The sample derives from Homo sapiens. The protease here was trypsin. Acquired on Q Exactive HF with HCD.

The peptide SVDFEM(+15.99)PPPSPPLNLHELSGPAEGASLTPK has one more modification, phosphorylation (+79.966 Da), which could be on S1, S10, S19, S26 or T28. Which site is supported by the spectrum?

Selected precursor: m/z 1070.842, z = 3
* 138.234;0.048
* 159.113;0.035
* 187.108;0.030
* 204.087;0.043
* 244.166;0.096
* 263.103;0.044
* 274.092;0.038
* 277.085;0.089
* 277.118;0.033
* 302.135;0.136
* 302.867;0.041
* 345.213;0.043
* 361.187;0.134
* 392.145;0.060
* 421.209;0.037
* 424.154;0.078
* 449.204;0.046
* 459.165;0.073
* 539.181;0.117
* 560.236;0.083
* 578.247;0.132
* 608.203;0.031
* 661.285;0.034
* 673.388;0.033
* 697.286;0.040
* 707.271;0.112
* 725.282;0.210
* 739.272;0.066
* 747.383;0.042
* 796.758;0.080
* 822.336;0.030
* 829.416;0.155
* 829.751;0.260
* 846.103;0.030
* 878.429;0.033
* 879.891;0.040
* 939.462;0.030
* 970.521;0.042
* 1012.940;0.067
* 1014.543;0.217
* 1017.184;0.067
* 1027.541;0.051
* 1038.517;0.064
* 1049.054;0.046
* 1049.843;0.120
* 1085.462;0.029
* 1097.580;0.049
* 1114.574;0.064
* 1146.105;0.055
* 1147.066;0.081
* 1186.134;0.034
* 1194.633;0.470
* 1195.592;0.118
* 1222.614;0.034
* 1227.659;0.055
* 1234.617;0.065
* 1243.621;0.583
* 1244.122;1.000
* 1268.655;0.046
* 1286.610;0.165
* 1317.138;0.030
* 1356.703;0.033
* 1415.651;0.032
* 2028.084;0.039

On the basis of b3 at 302.135, b6 at 725.282 and y24^2 at 1243.621, the site that fits is S10, not S1. Evidence: y20^2 at 1014.543, y12 at 1114.574 and y13 at 1227.659. Fits S10. Does not fit S19. A modification at S10 accounts for y20^2 at 1014.543, y12 at 1114.574 and y13 at 1227.659, whereas one at S26 does not. S10 bears the modification, and the peptide is SVDFEM(+15.99)PPPS(+79.97)PPLNLHELSGPAEGASLTPK.

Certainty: very high, 99%
Annotated peaks:
159.113  a2
187.108  b2
244.166  y2
263.103  internal-DF
277.085  internal-EM(+15.99)
277.118  internal-FE
302.135  b3
345.213  y3
392.145  internal-DFE
421.209  a4
424.154  internal-FEM(+15.99)
449.204  b4
459.165  internal-PPPS(+79.97)
539.181  internal-DFEM(+15.99)
560.236  b5-18
578.247  b5
661.285  b6-64
673.388  y7
697.286  a6
707.271  b6-18
725.282  b6
747.383  y15^2
822.336  b7
970.521  y10
1014.543  y20^2
1027.541  y11
1049.054  y21-98^2
1085.462  b10-98
1097.580  y22-98^2
1114.574  y12
1146.105  y23-98^2
1194.633  y24-98^2
1227.659  y13
1234.617  y24-18^2
1243.621  y24^2
1244.122  y24^2 M+1
1317.138  y25^2
1356.703  y14
2028.084  y20